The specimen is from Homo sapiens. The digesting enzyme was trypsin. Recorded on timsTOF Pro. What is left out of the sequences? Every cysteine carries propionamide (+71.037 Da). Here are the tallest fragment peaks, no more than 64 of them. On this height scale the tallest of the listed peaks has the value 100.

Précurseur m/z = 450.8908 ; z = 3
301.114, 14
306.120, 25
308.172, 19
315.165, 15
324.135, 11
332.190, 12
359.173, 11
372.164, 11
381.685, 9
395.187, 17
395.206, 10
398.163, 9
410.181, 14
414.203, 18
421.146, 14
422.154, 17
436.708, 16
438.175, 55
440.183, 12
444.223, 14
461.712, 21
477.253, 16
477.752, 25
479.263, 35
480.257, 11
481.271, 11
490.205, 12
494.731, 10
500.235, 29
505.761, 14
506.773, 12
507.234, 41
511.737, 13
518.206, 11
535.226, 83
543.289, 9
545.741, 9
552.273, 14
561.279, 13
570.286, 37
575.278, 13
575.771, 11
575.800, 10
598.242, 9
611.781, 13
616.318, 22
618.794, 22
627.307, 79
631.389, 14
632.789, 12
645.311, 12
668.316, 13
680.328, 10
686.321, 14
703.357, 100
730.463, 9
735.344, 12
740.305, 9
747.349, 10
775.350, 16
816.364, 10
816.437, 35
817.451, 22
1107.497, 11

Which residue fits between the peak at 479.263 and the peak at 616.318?
They sit 137.055 apart, and that matches histidine (H) (residue mass 137.059).

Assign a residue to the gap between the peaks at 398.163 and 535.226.
The gap comes to 137.063. The residue that fits is histidine (H), residue mass 137.059.

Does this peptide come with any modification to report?
None.

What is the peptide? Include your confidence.
PNEGHISHFQGK
Posterior probability: 0.99
Other possibilities: none close

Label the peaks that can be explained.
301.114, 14 internal NEG
306.120, 25 ?
308.172, 19 internal GHI
315.165, 15 y3-NH3
324.135, 11 ?
332.190, 12 y3
359.173, 11 b7-H2O^2
372.164, 11 internal SHF
381.685, 9 ?
395.187, 17 ?
395.206, 10 internal GHIS
398.163, 9 b4
410.181, 14 ?
414.203, 18 ?
421.146, 14 ?
422.154, 17 ?
436.708, 16 b8^2
438.175, 55 internal NEGH
440.183, 12 ?
444.223, 14 ?
461.712, 21 ?
477.253, 16 y8^2
477.752, 25 ?
479.263, 35 y4
480.257, 11 ?
481.271, 11 ?
490.205, 12 ?
494.731, 10 ?
500.235, 29 ?
505.761, 14 y9^2
506.773, 12 ?
507.234, 41 a5
511.737, 13 ?
518.206, 11 b5-NH3
535.226, 83 b5
543.289, 9 ?
545.741, 9 ?
552.273, 14 ?
561.279, 13 y10-H2O^2
570.286, 37 y10^2
575.278, 13 ?
575.771, 11 ?
575.800, 10 ?
598.242, 9 ?
611.781, 13 ?
616.318, 22 y5
618.794, 22 y11-NH3^2
627.307, 79 y11^2
631.389, 14 ?
632.789, 12 ?
645.311, 12 ?
668.316, 13 ?
680.328, 10 ?
686.321, 14 y6-NH3
703.357, 100 y6
730.463, 9 ?
735.344, 12 b7
740.305, 9 ?
747.349, 10 ?
775.350, 16 ?
816.364, 10 ?
816.437, 35 y7
817.451, 22 ?
1107.497, 11 ?

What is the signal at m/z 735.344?
m/z 735.344 represents b7, namely the first 7 residues (PNEGHIS), charge 1+.

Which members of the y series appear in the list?
y3, y4, y5, y6, y7, y8, y9, y10 and y11.